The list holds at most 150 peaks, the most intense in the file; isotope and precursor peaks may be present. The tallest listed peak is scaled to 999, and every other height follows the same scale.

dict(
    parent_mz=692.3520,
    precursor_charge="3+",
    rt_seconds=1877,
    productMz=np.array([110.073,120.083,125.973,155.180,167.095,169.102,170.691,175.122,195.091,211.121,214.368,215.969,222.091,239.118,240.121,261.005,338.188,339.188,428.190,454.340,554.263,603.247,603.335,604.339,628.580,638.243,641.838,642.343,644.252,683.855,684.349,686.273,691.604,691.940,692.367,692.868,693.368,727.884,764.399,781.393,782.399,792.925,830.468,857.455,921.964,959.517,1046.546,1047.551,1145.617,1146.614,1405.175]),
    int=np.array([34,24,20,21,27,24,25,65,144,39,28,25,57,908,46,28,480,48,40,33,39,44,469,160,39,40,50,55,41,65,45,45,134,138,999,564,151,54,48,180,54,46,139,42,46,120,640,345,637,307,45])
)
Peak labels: {"692.367": "parent^3", "239.118": "int TH", "1046.546": "y9", "1145.617": "y10", "338.188": "int THV", "603.335": "y5", "1047.551": "y9 13C", "1146.614": "y10 13C", "604.339": "y5 13C", "830.468": "y7", "959.517": "y8", "175.122": "y1", "683.855": "y12-NH3^2", "642.343": "y11^2 13C", "641.838": "y11^2", "339.188": "int THV 13C", "240.121": "int TH 13C", "211.121": "int TH-CO", "110.073": "H immonium"}
Top candidate: [Carbamyl]-LMQLYTHVSENLPPYAR, probability 90%
Mods: carbamylation on the N-terminus; Molecular formula: C93H143N25O27S; Calculated monoisotopic mass: 2074.0306 Da; From protein: Long-chain fatty acid transport protein 3 (SLC27A3, Q5K4L6); Position in protein: 602-618; Protein's organism: Homo sapiens; Neutral mass: 2074.034 Da; Order taken from the database: L1-T6, N11-L12, P13-A16

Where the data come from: The sample analysed here came from Homo sapiens. Peptides were fragmented with HCD.